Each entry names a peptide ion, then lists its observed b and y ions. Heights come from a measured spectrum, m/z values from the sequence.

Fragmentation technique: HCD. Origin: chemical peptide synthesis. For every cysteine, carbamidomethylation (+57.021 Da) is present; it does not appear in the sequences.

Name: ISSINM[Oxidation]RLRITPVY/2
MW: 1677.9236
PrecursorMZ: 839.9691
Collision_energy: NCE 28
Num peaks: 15
182.081 10 y1
201.123 17 b2
281.150 9 y2
378.202 100 y3
401.239 8 b4
479.250 30 y4
509.314 8 y8^2+
544.306 21 b9^2+
600.848 10 b10^2+
651.372 38 b11^2+
739.911 9 y12^2+
748.435 14 y6
749.432 55 b13^2+
783.427 31 y13^2+
861.519 24 y7

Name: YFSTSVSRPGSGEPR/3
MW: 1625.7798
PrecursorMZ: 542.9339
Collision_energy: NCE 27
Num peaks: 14
175.119 1 y1
272.172 9 y2
311.139 9 b2
350.175 1 y7^2+
398.171 1 b3
428.225 1 y8^2+
471.741 3 y9^2+
521.275 5 y10^2+
564.791 11 y11^2+
615.315 14 y12^2+
658.831 100 y13^2+
699.342 2 y7
732.365 14 y14^2+
928.452 1 b8

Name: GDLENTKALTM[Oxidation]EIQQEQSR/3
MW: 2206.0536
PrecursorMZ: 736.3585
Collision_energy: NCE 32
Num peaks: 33
173.056 4 b2
175.119 11 y1
262.151 12 y2
286.140 13 b3
388.188 2 y6^2+
390.210 16 y3
415.182 4 b4
519.252 26 y4
522.272 2 b10^2+
529.225 2 b5
582.769 1 y9^2+
595.790 2 b11^2+
630.273 13 b6
633.293 1 y10^2+
647.311 50 y5
660.311 3 b12^2+
775.369 100 y6
789.401 5 y13^2+
829.405 11 b8
839.925 2 y14^2+
888.453 32 y7
896.947 7 y15^2+
942.489 10 b9
961.468 4 y16^2+
1017.496 22 y8
1043.537 4 b10
1164.531 5 y9
1190.572 2 b11
1265.579 6 y10
1319.615 8 b12
1378.663 3 y11
1432.699 2 b13
1449.700 4 y12

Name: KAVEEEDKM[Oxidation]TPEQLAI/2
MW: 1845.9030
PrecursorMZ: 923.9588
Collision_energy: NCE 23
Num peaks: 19
200.139 2 b2
299.208 7 b3
316.223 2 y3
428.250 6 b4
444.282 4 y4
557.293 5 b5
670.377 16 y6
686.336 6 b6
702.322 3 b12^2+
766.351 28 b13^2+
771.425 5 y7
801.362 11 b7
822.893 75 b14^2+
858.411 100 b15^2+
918.460 3 y8
929.457 5 b8
1046.555 6 y9
1161.582 3 y10
1177.541 10 b10

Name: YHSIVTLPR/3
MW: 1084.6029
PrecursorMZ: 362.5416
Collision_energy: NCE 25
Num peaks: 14
136.589 5 y2^2+
175.119 20 y1
193.132 2 y3^2+
243.655 1 y4^2+
272.172 94 y2
301.130 26 b2
351.184 5 b6^2+
385.256 27 y3
388.162 20 b3
486.303 100 y4
501.246 24 b4
585.372 3 y5
600.314 12 b5
701.362 8 b6

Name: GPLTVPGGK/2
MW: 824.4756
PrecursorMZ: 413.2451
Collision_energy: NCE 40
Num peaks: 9
147.113 10 y1
155.081 39 b2
204.134 11 y2
261.156 16 y3
268.166 3 b3
358.208 100 y4
457.277 7 y5
558.325 6 y6
671.409 5 y7

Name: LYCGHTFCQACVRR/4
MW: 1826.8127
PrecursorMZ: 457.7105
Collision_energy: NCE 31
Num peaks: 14
175.119 25 y1
277.155 4 b2
331.182 4 y5^2+
395.211 5 y6^2+
445.545 33 y10^3+
464.552 17 y11^3+
475.226 18 y7^2+
517.896 100 y12^3+
548.761 42 y8^2+
572.250 57 y13^3+
599.284 80 y9^2+
667.814 28 y10^2+
696.325 91 y11^2+
776.340 35 y12^2+

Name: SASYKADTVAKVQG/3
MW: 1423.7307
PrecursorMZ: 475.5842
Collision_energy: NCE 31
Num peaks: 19
159.076 80 b2
204.098 29 y2
246.108 5 b3
301.187 4 y6^2+
303.166 22 y3
351.711 2 y7^2+
431.261 22 y4
502.298 100 y5
508.790 41 y10^2+
590.322 17 y11^2+
601.367 16 y6
608.304 12 b6
633.838 68 y12^2+
702.414 14 y7
723.331 15 b7
817.441 15 y8
824.378 23 b8
888.479 24 y9
1016.573 6 y10

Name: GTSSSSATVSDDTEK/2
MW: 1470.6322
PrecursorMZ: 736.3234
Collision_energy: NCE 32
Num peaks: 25
147.113 8 y1
159.076 22 b2
246.108 5 b3
276.155 7 y2
333.140 6 b4
377.203 21 y3
420.173 6 b5
447.706 1 y8^2+
483.225 1 y9^2+
492.230 21 y4
570.257 1 y11^2+
578.242 3 b7
607.257 22 y5
657.289 1 y13^2+
679.289 2 b8
694.289 100 y6
778.358 2 b9
793.357 55 y7
865.390 1 b10
894.405 97 y8
965.442 60 y9
1052.474 71 y10
1139.506 47 y11
1226.538 20 y12
1313.570 15 y13

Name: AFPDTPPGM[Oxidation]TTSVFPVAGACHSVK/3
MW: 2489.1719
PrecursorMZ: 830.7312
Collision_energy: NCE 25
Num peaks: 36
147.113 2 y1
219.113 9 b2
246.181 1 y2
316.166 1 b3
333.213 2 y3
379.684 2 y7^2+
415.203 4 y8^2+
431.193 1 b4
470.272 1 y4
513.263 40 y10^2+
532.240 10 b5
586.798 14 y11^2+
629.293 1 b6
630.303 2 y5
636.332 1 y12^2+
679.848 1 y13^2+
701.340 2 y6
730.372 1 y14^2+
758.361 100 y7
780.896 1 y15^2+
829.398 14 y8
854.413 1 y16^2+
882.924 1 y17^2+
928.467 5 y9
931.450 8 y18^2+
979.977 50 y19^2+
1025.520 28 y10
1030.501 5 y20^2+
1088.014 3 y21^2+
1132.498 1 b11
1136.541 14 y22^2+
1172.588 5 y11
1271.656 1 y12
1318.598 2 b13
1358.688 1 y13
1465.667 2 b14

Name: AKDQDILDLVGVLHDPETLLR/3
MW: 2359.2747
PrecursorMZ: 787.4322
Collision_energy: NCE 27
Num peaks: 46
175.119 7 y1
200.139 41 b2
288.203 2 y2
315.166 16 b3
443.225 6 b4
450.227 3 b8^2+
490.762 31 y8^2+
502.335 4 y4
506.769 3 b9^2+
547.304 19 y9^2+
556.303 2 b10^2+
558.252 16 b5
584.814 8 b11^2+
596.838 7 y10^2+
625.349 25 y11^2+
634.348 8 b12^2+
671.336 9 b6
674.883 9 y12^2+
690.890 4 b13^2+
728.430 66 y6
731.425 22 y13^2+
759.420 23 b14^2+
784.420 7 b7
788.938 20 y14^2+
816.933 49 b15^2+
843.457 35 y7
845.480 38 y15^2+
899.447 14 b8
902.022 26 y16^2+
929.981 3 b17^2+
959.536 30 y17^2+
980.505 46 b18^2+
980.516 46 y8
1012.531 7 b9
1023.565 19 y18^2+
1037.047 5 b19^2+
1081.079 100 y19^2+
1093.589 21 b20^2+
1093.600 21 y9
1111.599 7 b10
1168.621 13 b11
1192.668 3 y10
1249.690 16 y11
1267.689 12 b12
1348.758 4 y12
1380.773 9 b13

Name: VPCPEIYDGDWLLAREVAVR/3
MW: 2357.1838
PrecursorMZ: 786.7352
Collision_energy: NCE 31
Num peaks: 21
175.119 6 y1
197.128 10 b2
357.159 16 b3
444.293 1 y4
513.825 1 y9^2+
583.254 1 b5
606.864 20 y10^2+
664.378 1 y11^2+
692.888 23 y12^2+
696.339 1 b6
750.402 7 y13^2+
831.934 23 y14^2+
888.476 17 y15^2+
893.435 1 b15^2+
952.997 8 y16^2+
1001.523 100 y17^2+
1043.009 1 b18^2+
1081.539 26 y18^2+
1130.065 3 y19^2+
1146.477 1 b10
1212.721 1 y10